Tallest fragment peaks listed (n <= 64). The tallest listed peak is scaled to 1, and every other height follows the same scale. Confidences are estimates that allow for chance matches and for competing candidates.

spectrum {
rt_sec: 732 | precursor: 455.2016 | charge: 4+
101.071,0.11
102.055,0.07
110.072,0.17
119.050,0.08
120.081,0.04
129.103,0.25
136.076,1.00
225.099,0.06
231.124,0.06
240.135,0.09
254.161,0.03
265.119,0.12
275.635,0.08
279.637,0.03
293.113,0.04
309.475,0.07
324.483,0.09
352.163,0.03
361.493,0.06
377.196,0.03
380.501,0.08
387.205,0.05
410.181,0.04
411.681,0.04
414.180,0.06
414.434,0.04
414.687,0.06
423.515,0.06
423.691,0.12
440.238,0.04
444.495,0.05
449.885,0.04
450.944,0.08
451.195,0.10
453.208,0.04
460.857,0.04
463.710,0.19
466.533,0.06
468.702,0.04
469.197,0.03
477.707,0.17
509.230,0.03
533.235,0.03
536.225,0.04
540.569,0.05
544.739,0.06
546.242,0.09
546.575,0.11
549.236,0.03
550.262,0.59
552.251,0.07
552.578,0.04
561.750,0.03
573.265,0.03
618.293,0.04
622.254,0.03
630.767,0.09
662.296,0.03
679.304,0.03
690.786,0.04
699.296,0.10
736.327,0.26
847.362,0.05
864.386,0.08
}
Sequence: YEKHGN[Deamidated]SHQGEPRDY 0.95
Modifications: deamidation on N6
Chemical formula: C77H108N24O28
Intensity explained: 75%
Bonds covered: 11 of 14
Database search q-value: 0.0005
Protein match: Keratin, type I cytoskeletal 10 (KRT10, P13645)
Position in protein: 182-196
Species: Homo sapiens
Observed mass: 1816.777 Da
Labelled peaks: imm. Q (101.07), imm. E (102.06), imm. H (110.07), imm. Y (136.08), SH internal (225.10), PR internal (254.16), a2 (265.12), y4 2+ (275.64), b4 2+ (279.64), b2 (293.11), b9 3+ (361.49), b10 3+ (380.50), SHQG internal (410.18), y14 4+ (414.43), y14 4+ M+1 (414.69), b11 3+ (423.52), y7-H2O 2+ (423.69), p-NH3 4+ (450.94), p-NH3 4+ M+1 (451.20), y3 (453.21), y12 3+ (466.53), b8-H2O 2+ (468.70), b8-NH3 2+ (469.20), b8 2+ (477.71), y13 3+ (509.23), y4-NH3 (533.24), y9-NH3 2+ (536.23), y9 2+ (544.74), b14 3+ (546.24), b14 3+ M+1 (546.58), y4 (550.26), y14 3+ (552.25), y11-NH3 2+ (622.25), y11 2+ (630.77), y5 (679.30), y12-NH3 2+ (690.79), y12 2+ (699.30), y6 (736.33), y7-NH3 (847.36), y7 (864.39)

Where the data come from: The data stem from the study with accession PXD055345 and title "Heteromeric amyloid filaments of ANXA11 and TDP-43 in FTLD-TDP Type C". The sample material stems from Homo sapiens. Sample conditions: material: prefrontal cortex, sarkosyl-insoluble filament extract; clinical group: FTLD-TDP type C; extract: sarkosyl-insoluble, chymotrypsin digest; fraction: 1. Proteolytic enzyme: chymotrypsin. The spectra come from Q Exactive Plus, and fragmentation was by HCD.